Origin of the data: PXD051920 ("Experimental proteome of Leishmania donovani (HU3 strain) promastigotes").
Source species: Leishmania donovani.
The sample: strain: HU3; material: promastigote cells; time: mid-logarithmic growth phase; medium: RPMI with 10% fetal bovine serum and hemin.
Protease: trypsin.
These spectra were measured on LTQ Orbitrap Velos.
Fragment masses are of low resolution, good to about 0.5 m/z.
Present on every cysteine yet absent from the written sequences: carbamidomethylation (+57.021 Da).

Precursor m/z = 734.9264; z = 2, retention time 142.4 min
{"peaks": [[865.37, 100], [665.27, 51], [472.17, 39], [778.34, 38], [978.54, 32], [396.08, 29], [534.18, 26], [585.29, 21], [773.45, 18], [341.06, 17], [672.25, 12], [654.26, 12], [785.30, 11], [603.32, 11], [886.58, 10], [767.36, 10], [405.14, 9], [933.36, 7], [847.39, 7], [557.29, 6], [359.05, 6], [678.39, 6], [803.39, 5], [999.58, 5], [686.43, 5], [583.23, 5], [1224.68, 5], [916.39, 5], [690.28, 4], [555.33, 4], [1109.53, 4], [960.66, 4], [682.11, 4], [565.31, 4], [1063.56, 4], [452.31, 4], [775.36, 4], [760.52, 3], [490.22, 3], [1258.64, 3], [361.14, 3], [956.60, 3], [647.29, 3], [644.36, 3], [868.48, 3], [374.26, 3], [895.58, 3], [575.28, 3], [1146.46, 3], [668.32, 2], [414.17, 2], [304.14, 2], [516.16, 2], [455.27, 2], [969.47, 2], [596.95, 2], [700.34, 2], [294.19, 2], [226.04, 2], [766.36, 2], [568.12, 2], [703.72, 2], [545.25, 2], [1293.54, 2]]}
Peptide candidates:
1. LPTGTLLSTIPEAR (confidence 0.99)
Modified residues: none | Error: +5.8 ppm | Bonds covered: 7 of 13 | Observed mass: 1467.838 Da
Interpreted peaks:
b3-H2O	294.19
b5-H2O	452.31
y4-NH3	455.27
y4	472.17
a6	555.33
b6-H2O	565.31
b6	583.23
y5	585.29
y6	686.43
y7	773.45
y8-H2O	868.48
y8	886.58
y9	999.58
y12	1258.64